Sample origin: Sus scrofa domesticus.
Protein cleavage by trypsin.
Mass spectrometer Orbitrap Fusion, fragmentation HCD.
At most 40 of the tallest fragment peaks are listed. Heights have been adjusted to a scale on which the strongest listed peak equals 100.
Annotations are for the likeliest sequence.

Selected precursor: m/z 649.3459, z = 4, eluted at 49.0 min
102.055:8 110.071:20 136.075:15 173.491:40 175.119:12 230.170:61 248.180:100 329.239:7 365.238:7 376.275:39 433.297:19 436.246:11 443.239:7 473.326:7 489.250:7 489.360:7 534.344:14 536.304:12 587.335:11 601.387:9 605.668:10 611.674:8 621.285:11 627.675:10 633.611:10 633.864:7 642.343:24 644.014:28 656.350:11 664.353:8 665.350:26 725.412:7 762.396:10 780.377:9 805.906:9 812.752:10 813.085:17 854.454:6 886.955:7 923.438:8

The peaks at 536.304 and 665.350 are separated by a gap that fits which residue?
A gap of 129.046 fits glutamate (E), residue mass 129.043.

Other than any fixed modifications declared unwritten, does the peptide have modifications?
Yes, it is modified: a TMT 6/10/11-plex tag on the N-terminus, a TMT 6/10/11-plex tag on K12, deamidation on N13, carbamidomethylation on C15 and a TMT 6/10/11-plex tag on K16.

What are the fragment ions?
376.275 y1 +K(+229.16)
536.304 y2 +C(+57.02)
665.350 y3 +E
780.377 y4 +N(+0.98)
656.350 y7²⁺ +SSK(+229.16)
762.396 y9²⁺ +PD
805.906 y10²⁺ +S
436.246 b5²⁺
642.343 b9²⁺
605.668 b12³⁺ +SSK(+229.16)
644.014 b13³⁺ +N(+0.98)
725.412 b4-NH3
854.454 b5-NH3
102.055 Imm-E
230.170 cleaved tag

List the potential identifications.
- (+229.16)-NLREEISPDSSK(+229.16)N(+0.98)EC(+57.02)K(+229.16) (99%)

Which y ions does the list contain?
y1, y2, y3, y4, y7, y9 and y10.

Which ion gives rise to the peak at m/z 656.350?
At m/z 656.350 the ion is y7²⁺, which denotes the last 7 residues (SSKNECK), charge 2+.

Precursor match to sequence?
Theoretical m/z = 649.3479, thus error = -3.1 ppm.